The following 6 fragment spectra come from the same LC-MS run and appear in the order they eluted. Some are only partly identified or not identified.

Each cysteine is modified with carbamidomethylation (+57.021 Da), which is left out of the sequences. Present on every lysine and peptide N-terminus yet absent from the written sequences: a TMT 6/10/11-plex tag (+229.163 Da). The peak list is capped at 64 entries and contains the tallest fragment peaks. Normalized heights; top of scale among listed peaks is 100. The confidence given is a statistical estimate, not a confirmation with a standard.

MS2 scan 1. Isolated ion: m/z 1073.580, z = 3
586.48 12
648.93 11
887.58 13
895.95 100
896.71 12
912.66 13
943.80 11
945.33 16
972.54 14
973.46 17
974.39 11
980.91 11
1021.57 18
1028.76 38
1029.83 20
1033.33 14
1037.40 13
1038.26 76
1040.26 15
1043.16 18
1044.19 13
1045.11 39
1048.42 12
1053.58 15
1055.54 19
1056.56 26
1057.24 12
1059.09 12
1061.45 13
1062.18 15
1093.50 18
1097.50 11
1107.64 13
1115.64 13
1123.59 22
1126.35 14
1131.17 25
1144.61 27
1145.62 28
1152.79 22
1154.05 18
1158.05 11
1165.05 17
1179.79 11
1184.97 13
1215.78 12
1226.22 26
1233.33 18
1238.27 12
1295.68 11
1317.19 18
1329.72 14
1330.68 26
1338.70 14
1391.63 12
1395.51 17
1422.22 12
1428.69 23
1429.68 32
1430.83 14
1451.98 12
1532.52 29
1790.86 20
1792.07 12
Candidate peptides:
1) SLLSNVEGDNAVPMQ(deam)HNNRPTQPLK (possible, 50%)
2) SLLSNVEGDNAVPMQHNN(deam)RPTQPLK (unlikely, 15%)
3) SLLSNVEGDNAVPMQHN(deam)NRPTQPLK (unlikely, 10%)
The doubt is over which residue is modified.
Neutral mass: 3217.718 Da
Explained peaks for the first candidate:
| m/z | ion |
|---|---|
| 586.48 | y3 +PLK |
| 912.66 | y6 +PTQ |
| 1790.86 | y13 |
| 895.95 | y13++ |
| 980.91 | y15++ +AV |
| 1038.26 | y16++ +N |
| 1238.27 | y20++ |
| 1338.70 | y22++ +SN |
| 1395.51 | y23++ +L |
| 1451.98 | y24++ +L |
| 972.54 | b7 |
| 1144.61 | b9 +GD |
| 1329.72 | b11 +NA |
| 1428.69 | b12 +V |
| 1154.05 | b19++ |
| 1317.19 | b22++ +PTQ |
| 1422.22 | b24++ +PL |

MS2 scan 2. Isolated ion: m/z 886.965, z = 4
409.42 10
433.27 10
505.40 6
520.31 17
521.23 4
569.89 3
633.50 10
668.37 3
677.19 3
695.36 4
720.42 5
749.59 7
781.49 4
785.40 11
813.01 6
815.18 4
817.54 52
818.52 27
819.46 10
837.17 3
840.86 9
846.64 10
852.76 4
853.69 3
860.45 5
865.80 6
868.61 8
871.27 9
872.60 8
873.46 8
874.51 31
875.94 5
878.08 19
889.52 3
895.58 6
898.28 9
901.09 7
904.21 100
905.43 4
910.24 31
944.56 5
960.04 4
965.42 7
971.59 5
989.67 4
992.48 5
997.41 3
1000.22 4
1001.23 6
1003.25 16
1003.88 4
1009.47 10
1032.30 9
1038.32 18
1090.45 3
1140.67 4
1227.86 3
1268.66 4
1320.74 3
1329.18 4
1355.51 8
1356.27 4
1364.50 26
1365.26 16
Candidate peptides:
1) AAVSHWQQQSYLDSGIHSGATTTAPSLSGK selected as M+1 (likely, 75%)
2) AAVSHWQQ(deam)QSYLDSGIHSGATTTAPSLSGK (unlikely, 10%)
Deamidation and a 13C precursor both add about 1 Da.
Neutral mass: 3543.831 Da (M+1 peak)
Explained peaks for the first candidate:
| m/z | ion |
|---|---|
| 433.27 | y2 +GK |
| 520.31 | y3 +S |
| 720.42 | y5 +SL |
| 817.54 | y6 +P |
| 409.42 | y6++ |
| 989.67 | y8 +TA |
| 901.09 | y17++ |
| 695.36 | b5 |
| 1009.47 | b7 +WQ |
| 505.40 | b7++ |
| 1001.23 | b16++ |
| 785.40 | b20+++ |
| 1227.86 | b21++ +T |
| 1364.50 | b24++ +TTA |
| 910.24 | b24+++ |
| 971.59 | y8-H2O |
| 633.50 | y4 or b9++ |
| 521.23 | y3 isotope |
| 818.52 | y6 isotope |

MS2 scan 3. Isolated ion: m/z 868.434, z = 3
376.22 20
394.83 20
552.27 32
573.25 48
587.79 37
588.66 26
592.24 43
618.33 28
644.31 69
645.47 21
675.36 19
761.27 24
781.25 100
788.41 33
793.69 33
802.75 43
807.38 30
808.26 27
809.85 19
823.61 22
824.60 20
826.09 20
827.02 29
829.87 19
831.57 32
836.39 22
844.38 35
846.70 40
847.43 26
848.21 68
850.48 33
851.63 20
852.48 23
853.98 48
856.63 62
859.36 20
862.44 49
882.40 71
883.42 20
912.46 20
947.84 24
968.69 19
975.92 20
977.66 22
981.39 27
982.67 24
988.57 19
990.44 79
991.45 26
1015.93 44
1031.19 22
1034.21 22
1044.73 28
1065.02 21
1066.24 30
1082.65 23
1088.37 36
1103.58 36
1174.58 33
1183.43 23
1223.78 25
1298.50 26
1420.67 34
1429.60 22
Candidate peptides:
1) MASVGLSDIAMDTTVTHATSH(ox)GR (likely, 70%)
Neutral mass: 2602.280 Da
Explained peaks:
| m/z | ion |
|---|---|
| 573.25 | y5 |
| 644.31 | y6 +A |
| 781.25 | y7 +H |
| 882.40 | y8 +T |
| 981.39 | y9 +V |
| 1082.65 | y10 +T |
| 1183.43 | y11 +T |
| 592.24 | y11++ |
| 1298.50 | y12 +D |
| 1429.60 | y13 +M |
| 807.38 | y15++ +IA |
| 618.33 | b4 |
| 675.36 | b5 +G |
| 788.41 | b6 +L |
| 990.44 | b8 +SD |
| 1103.58 | b9 +I |
| 1174.58 | b10 +A |
| 1420.67 | b12 +MD |
| 761.27 | b13++ +T |
| 912.46 | b16++ +TVT |
| 1015.93 | b18++ +HA |
| 1034.21 | y20-H2O++ |
| 852.48 | b15-H2O++ |
| 847.43 | a7 |
| 862.44 | p-H2O+++ |
| 645.47 | y6 isotope |
| 883.42 | y8 isotope |
| 991.45 | b8 isotope |

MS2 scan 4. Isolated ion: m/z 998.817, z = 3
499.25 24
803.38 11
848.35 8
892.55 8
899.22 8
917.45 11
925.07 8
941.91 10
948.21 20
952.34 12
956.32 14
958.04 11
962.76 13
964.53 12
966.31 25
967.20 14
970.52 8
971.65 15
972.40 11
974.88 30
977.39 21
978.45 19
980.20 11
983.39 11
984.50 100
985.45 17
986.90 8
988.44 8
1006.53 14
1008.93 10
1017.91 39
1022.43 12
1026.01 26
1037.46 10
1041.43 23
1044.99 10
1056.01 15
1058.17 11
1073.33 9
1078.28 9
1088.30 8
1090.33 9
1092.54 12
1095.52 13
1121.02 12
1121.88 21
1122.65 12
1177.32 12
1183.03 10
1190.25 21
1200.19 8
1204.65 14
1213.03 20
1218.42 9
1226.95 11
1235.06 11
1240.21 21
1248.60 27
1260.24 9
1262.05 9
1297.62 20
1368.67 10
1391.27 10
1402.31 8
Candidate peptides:
1) AIEMERGN(deam)FGGSFAGSFGGAGGHAPGVAR (unlikely, 30%)
Neutral mass: 2993.429 Da
Explained peaks:
| m/z | ion |
|---|---|
| 499.25 | y5 |
| 892.55 | y10 |
| 1006.53 | y12 +GG |
| 1297.62 | y15 +GSF |
| 1368.67 | y16 +A |
| 1213.03 | b23++ |
| 1248.60 | b24++ +A |
| 1088.30 | y24-NH3++ |
| 803.38 | b5 or y9-H2O |
| 988.44 | y12-H2O or a7 |

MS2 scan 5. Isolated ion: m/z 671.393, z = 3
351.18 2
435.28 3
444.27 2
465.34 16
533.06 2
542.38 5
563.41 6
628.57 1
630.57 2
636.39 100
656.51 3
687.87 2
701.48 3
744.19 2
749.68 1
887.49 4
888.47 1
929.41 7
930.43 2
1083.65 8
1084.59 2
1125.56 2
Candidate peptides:
1) SRLQ(deam)TAPVPMPDLK (unlikely, 35%)
2) SR(cit)LQTAPVPMPDLK (unlikely, 20%)
The doubt is over which residue is modified.
Neutral mass: 2011.157 Da
Explained peaks for the first candidate:
| m/z | ion |
|---|---|
| 701.48 | y4 |
| 929.41 | y6 +PM |
| 465.34 | y6++ |
| 1125.56 | y8 +PV |
| 563.41 | y8++ |
| 887.49 | b6 |
| 444.27 | b6++ |
| 1083.65 | b8 +PV |
| 542.38 | b8++ |
| 656.51 | b10++ +PM |
| 888.47 | b6 isotope |
| 930.43 | y6 isotope |
| 1084.59 | b8 isotope |

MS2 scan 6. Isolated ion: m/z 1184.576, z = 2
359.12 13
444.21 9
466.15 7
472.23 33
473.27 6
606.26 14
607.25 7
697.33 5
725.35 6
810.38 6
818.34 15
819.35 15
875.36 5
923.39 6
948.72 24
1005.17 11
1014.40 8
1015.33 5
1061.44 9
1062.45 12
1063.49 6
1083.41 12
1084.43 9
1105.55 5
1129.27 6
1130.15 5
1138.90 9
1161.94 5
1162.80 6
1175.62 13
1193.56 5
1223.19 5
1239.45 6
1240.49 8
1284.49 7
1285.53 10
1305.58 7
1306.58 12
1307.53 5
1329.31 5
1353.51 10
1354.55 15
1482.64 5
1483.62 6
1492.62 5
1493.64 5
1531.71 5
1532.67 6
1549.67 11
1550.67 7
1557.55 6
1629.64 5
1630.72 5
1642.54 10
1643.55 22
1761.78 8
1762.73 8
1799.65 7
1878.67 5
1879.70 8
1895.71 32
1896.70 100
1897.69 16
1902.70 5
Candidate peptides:
1) EIPGVCEN(deam)GVCINMVGSFR (likely, 80%)
2) EIPGVCENGVCINMVGSFR selected as M+1 (unlikely, 5%)
Deamidation and a 13C precursor both add about 1 Da.
Neutral mass: 2367.137 Da
Explained peaks for the first candidate:
| m/z | ion |
|---|---|
| 466.15 | y4 |
| 810.38 | y7 +NMV |
| 923.39 | y8 +I |
| 1083.41 | y9 +C |
| 1239.45 | y11 +GV |
| 1354.55 | y12 +N(deam) |
| 1483.62 | y13 +E |
| 1643.55 | y14 +C |
| 1799.65 | y16 +GV |
| 1896.70 | y17 +P |
| 948.72 | y17++ |
| 359.12 | b1 +E |
| 472.23 | b2 +I |
| 725.35 | b5 +PGV |
| 1014.40 | b7 +CE |
| 1285.53 | b10 +N(deam)GV |
| 1902.70 | b15 |
| 1878.67 | y17-H2O |
| 1879.70 | y17-NH3 |
| 444.21 | a2 |
| 697.33 | a5 |
| 1175.62 | p-H2O++ |
| 473.27 | b2 isotope |
| 1015.33 | b7 isotope |
| 1084.43 | y9 isotope |
| 1897.69 | y17 isotope |

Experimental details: The specimen is from Homo sapiens. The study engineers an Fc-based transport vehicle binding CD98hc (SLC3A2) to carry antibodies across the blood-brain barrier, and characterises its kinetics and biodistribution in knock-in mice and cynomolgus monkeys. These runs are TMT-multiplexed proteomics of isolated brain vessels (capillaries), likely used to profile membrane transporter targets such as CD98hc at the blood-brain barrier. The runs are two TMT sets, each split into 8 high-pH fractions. The proteins had been digested by trypsin. Run on Orbitrap Fusion, fragmented with CID. Fragment masses are of low resolution, good to about 0.5 m/z.